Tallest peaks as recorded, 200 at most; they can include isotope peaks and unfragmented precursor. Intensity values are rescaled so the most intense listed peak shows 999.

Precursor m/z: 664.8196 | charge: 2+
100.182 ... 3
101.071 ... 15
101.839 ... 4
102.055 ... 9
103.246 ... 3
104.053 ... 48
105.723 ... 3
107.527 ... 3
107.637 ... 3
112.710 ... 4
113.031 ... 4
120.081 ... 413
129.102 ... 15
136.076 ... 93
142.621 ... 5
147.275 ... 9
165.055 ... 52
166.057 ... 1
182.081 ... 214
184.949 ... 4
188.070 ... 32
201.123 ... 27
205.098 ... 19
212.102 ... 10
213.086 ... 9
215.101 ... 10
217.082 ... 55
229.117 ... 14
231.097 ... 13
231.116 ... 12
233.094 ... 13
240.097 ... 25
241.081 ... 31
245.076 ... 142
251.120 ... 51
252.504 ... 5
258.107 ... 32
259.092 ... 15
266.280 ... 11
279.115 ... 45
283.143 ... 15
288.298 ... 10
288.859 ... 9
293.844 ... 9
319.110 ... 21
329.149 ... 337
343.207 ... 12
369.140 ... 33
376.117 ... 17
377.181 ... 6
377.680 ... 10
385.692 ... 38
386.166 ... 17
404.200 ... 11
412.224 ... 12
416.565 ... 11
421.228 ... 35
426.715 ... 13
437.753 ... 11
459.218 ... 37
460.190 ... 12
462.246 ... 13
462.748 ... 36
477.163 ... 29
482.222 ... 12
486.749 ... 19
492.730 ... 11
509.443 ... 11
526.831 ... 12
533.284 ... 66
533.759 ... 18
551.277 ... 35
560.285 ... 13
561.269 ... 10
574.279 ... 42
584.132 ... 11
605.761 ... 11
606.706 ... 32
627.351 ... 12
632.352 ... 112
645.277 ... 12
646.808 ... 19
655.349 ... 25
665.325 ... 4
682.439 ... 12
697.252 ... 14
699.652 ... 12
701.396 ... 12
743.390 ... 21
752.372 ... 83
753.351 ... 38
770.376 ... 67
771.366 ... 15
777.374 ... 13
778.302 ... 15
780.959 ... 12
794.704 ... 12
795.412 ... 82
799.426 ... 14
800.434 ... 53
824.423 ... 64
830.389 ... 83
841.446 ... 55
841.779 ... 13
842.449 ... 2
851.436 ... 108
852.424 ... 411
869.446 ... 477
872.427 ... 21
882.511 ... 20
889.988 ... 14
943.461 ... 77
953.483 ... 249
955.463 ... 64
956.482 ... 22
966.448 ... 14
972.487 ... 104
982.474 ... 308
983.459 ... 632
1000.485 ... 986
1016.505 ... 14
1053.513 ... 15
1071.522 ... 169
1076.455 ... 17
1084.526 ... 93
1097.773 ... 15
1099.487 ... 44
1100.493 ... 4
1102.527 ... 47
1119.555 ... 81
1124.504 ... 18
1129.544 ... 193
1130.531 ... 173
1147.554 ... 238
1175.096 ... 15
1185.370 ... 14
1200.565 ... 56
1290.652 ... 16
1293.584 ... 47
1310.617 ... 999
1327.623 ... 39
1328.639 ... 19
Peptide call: QEQLRDVMFY, secure, 99%
Formula: C59H89N15O18S
Monoisotopic mass: 1327.6231 Da
Precursor error: +1.2 ppm
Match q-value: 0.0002
Protein match: BRCA1-associated protein (BRAP, Q7Z569)
Stretches of unproven order: none
Assignments: 101.071 = a1; 102.055 = Imm-E; 104.053 = Imm-M; 120.081 = Imm-F; 136.076 = Imm-Y; 182.081 = y1; 215.101 = int DV; 231.116 = int VM; 240.097 = b2-H2O; 241.081 = b2-NH3; 251.120 = int MF-CO; 258.107 = b2; 279.115 = int MF; 329.149 = y2; 369.140 = b3-NH3; 377.181 = b6-NH3++; 385.692 = b6++; 386.166 = b3; 426.715 = b7-NH3++; 460.190 = y3; 482.222 = b4-NH3; 574.279 = b9++; 627.351 = a5; 655.349 = b5; 752.372 = b6-H2O; 753.351 = b6-NH3; 770.376 = b6; 830.389 = y6; 841.446 = a7; 842.449 = a7 iso1; 851.436 = b7-H2O; 852.424 = b7-NH3; 869.446 = b7; 943.461 = y7; 972.487 = a8; 982.474 = b8-H2O; 983.459 = b8-NH3; 1000.485 = b8; 1053.513 = y8-H2O; 1071.522 = y8; 1119.555 = a9; 1129.544 = b9-H2O; 1130.531 = b9-NH3; 1147.554 = b9; 1200.565 = y9
Another precursor seems to contribute: DEMTGYVATRW, charge 2, m/z 664.80; its peaks: 205.098 = y1; 245.076 = b2; 376.117 = b3; 462.246 = y3; 477.163 = b4; 533.284 = y4; 632.352 = y5; 697.252 = b6; 795.412 = y6; 953.483 = y8; 1084.526 = y9; 1124.504 = b10

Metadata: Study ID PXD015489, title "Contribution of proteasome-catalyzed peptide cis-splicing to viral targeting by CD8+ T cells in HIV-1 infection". Sampled organism(s): Homo sapiens. Sample conditions: strain: C8166; material: T cell line cells; treatment: HIV-1 IIIB infection; extract: HLA class I-bound peptides (W6/32 immunoprecipitation). Enzyme field: none; sample not digested. MS instrument: Orbitrap Fusion Lumos.